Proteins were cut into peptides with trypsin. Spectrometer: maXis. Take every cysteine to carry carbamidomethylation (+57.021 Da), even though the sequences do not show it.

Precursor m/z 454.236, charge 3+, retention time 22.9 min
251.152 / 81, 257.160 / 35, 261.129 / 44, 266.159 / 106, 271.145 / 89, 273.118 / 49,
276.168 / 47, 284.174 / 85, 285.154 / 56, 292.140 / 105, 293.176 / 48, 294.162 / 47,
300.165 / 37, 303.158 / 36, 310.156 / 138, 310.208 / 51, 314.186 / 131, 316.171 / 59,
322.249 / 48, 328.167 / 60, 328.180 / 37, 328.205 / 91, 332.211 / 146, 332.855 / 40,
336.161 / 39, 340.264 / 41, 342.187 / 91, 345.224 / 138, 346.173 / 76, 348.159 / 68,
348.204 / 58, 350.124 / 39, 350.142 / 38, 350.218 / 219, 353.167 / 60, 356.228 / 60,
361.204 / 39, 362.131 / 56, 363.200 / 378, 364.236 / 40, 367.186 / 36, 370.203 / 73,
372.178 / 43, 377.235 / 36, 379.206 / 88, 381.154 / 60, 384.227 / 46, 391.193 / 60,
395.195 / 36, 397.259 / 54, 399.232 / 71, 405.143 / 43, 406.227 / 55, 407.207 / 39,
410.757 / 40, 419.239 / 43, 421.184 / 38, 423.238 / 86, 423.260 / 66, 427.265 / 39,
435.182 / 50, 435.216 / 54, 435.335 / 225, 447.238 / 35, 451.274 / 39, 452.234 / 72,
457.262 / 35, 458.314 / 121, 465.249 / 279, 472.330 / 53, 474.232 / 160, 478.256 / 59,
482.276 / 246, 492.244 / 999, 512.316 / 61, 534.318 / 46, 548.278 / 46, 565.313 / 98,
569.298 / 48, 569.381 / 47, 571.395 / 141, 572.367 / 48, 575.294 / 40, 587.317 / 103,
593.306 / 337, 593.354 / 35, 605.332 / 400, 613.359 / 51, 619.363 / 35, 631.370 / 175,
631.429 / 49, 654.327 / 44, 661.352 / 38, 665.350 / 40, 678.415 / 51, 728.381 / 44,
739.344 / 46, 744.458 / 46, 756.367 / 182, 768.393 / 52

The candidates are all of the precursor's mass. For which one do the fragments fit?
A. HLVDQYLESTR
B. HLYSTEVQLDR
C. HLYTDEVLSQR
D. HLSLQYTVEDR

Best fit: A
The b and y ions that match come to 10 for A, 1 for B, 1 for C and 3 for D.

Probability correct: 99%
Fragment annotation:
276.168,y2
363.200,y3
492.244,y4
605.332,y5
768.393,y6
251.152,b2
350.218,b3
465.249,b4
593.306,b5
756.367,b6
346.173,y3-NH3
474.232,y4-H2O
587.317,y5-H2O
294.162,y5-H2O++
332.211,b3-H2O
447.238,b4-H2O
575.294,b5-H2O
739.344,b6-NH3
565.313,a5